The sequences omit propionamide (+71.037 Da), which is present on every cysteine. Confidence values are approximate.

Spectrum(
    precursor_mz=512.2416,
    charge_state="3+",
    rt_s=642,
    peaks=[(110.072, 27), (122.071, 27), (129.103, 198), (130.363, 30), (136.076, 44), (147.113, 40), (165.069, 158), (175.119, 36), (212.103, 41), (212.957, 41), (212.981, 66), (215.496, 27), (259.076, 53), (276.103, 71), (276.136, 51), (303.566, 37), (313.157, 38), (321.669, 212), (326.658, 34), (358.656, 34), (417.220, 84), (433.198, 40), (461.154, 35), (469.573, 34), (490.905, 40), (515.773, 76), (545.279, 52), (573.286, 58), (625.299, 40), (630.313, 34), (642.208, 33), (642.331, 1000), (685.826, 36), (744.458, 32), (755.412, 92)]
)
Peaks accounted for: 175.119: y1 +R, 417.220: y3 +NQ, 545.279: y4 +Q, 642.331: y5 +P, 321.669: y5 2+, 755.412: y6 +L, 515.773: y8 2+ +M(ox)K, 573.286: y9 2+ +D, 630.313: y10 2+ +N, 276.103: b2 +M(ox)Q, 625.299: y5-NH3, 313.157: y5-NH3 2+, 685.826: y11-NH3 2+, 212.103: b2-CH4SO, 259.076: b2-NH3, 490.905: parent-CH4SO 3+, 276.136: internal M(ox)K
Likeliest peptide: M(ox)QNDM(ox)KLPQNQR (confidence 0.99)
Chemical formula: C60H103N21O22S2
Calculated mass: 1533.7028 Da
Matched intensity: 68%
Bonds covered: 8 of 11
Protein match: Mitochondrial dicarboxylate carrier (SLC25A10, A0AAA9TQD3)
Position in protein: 127-138
Species: Bos taurus
Observed mass: 1533.703 Da

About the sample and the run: The sample comes from Bos taurus. Cleaved with trypsin. The instrument used was Q Exactive HF.